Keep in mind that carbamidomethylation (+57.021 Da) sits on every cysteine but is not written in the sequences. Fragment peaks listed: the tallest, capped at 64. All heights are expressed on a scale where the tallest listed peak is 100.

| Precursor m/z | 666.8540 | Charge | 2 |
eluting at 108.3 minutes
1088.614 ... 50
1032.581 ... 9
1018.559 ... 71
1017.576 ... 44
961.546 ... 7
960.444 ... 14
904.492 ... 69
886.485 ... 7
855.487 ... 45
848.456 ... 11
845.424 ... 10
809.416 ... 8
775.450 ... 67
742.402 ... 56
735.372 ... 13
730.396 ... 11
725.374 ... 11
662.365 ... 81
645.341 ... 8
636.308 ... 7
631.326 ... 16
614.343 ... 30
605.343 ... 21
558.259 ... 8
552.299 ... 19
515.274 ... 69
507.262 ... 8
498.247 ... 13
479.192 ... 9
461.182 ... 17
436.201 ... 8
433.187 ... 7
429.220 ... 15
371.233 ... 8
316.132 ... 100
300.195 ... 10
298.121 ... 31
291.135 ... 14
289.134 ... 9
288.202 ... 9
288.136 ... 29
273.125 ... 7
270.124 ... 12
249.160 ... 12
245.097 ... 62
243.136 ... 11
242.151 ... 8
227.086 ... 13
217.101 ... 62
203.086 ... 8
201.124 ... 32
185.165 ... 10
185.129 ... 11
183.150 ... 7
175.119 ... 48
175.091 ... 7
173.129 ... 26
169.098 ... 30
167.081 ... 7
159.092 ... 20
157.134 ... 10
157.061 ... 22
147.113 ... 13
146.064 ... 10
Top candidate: [+42.0106]-AMALELGPYGIR
Probability correct: 70%
Close rivals: none in contention
Measured neutral mass: 1331.693 Da
Marked peaks:
1088.614 ... 50 (y10)
1032.581 ... 9 (unknown)
1018.559 ... 71 (unknown)
1017.576 ... 44 (y9)
961.546 ... 7 (unknown)
960.444 ... 14 (unknown)
904.492 ... 69 (y8)
886.485 ... 7 (y8-H2O)
855.487 ... 45 (unknown)
848.456 ... 11 (unknown)
845.424 ... 10 (unknown)
809.416 ... 8 (unknown)
775.450 ... 67 (y7)
742.402 ... 56 (unknown)
735.372 ... 13 (unknown)
730.396 ... 11 (unknown)
725.374 ... 11 (unknown)
662.365 ... 81 (y6)
645.341 ... 8 (y6-NH3)
636.308 ... 7 (unknown)
631.326 ... 16 (unknown)
614.343 ... 30 (unknown)
605.343 ... 21 (y5)
558.259 ... 8 (b5)
552.299 ... 19 (unknown)
515.274 ... 69 (unknown)
507.262 ... 8 (unknown)
498.247 ... 13 (unknown)
479.192 ... 9 (unknown)
461.182 ... 17 (unknown)
436.201 ... 8 (unknown)
433.187 ... 7 (unknown)
429.220 ... 15 (b4)
371.233 ... 8 (unknown)
316.132 ... 100 (b3)
300.195 ... 10 (unknown)
298.121 ... 31 (b3-H2O)
291.135 ... 14 (unknown)
289.134 ... 9 (unknown)
288.202 ... 9 (y2)
288.136 ... 29 (a3)
273.125 ... 7 (unknown)
270.124 ... 12 (unknown)
249.160 ... 12 (unknown)
245.097 ... 62 (b2)
243.136 ... 11 (int(LE))
242.151 ... 8 (unknown)
227.086 ... 13 (b2-H2O)
217.101 ... 62 (a2)
203.086 ... 8 (int(MA))
201.124 ... 32 (unknown)
185.165 ... 10 (unknown)
185.129 ... 11 (int(AL))
183.150 ... 7 (unknown)
175.119 ... 48 (y1)
175.091 ... 7 (int(MA-CO))
173.129 ... 26 (unknown)
169.098 ... 30 (unknown)
167.081 ... 7 (unknown)
159.092 ... 20 (unknown)
157.134 ... 10 (int(AL-CO))
157.061 ... 22 (unknown)
147.113 ... 13 (unknown)
146.064 ... 10 (unknown)

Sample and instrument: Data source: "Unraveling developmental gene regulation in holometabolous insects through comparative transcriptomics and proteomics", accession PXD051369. The sample derives from Bombyx mori. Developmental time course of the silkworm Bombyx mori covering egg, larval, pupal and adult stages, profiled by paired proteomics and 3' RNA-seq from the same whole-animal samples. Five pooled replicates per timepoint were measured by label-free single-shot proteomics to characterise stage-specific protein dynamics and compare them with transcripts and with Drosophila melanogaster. The sample: material: whole animal; time: pupa, day 3 post-pupation; stage: pupa. Enzyme: trypsin. Acquisition: HCD on Orbitrap Exploris 480.